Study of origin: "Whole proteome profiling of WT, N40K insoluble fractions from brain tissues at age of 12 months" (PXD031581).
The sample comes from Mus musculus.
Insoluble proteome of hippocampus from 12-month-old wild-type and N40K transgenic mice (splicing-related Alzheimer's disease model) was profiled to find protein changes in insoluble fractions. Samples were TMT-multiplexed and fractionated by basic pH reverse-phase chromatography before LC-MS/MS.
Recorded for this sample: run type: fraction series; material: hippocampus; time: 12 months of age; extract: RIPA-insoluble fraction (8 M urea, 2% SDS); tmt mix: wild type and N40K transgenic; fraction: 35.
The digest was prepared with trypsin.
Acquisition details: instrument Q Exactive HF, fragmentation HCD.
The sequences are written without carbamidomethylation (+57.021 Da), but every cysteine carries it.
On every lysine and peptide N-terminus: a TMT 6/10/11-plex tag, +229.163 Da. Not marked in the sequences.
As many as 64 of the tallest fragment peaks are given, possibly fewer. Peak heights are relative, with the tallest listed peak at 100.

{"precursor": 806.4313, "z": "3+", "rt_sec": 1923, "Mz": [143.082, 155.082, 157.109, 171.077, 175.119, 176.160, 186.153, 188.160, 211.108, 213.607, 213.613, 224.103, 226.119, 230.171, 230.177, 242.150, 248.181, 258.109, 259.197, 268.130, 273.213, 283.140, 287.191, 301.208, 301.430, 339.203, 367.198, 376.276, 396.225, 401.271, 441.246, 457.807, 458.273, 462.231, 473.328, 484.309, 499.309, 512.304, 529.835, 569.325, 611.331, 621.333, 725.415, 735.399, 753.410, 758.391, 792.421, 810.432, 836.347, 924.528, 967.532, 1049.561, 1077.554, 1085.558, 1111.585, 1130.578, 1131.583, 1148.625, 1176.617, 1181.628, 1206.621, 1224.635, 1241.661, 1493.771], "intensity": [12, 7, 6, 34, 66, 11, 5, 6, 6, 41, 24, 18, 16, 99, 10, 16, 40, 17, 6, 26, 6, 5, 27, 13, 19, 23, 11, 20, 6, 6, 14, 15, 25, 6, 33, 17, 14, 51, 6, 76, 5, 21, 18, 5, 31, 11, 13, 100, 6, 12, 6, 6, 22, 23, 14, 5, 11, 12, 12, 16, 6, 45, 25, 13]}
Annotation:
175.119 → y1
458.273 → y4
1241.661 → y12
621.333 → y12²⁺
287.191 → b1
512.304 → b3
569.325 → b4
753.410 → b6
810.432 → b7
1077.554 → b10
1176.617 → b11
157.109 → y1-H2O
441.246 → y4-NH3
967.532 → y9-NH3
1111.585 → y11-NH3
1224.635 → y12-NH3
1493.771 → y15-NH3
735.399 → b6-H2O
792.421 → b7-H2O
259.197 → a1
484.309 → a3
725.415 → a6
1049.561 → a10
1148.625 → a11
143.082 → internal P[+15.9949]G-CO
155.082 → internal GP
171.077 → internal P[+15.9949]G
211.108 → internal PP[+15.9949]
226.119 → internal PQ
258.109 → internal P[+15.9949]GS
268.130 → internal GPP[+15.9949]
283.140 → internal PQG
367.198 → internal PP[+15.9949]GV
230.171 → tag ion
Potential peptides:
- GPQGPSGPP[+15.9949]GVP[+15.9949]GSP[+15.9949]GLSRP[+15.9949]GLR (prob. 0.40)
Measured neutral mass: 2416.272 Da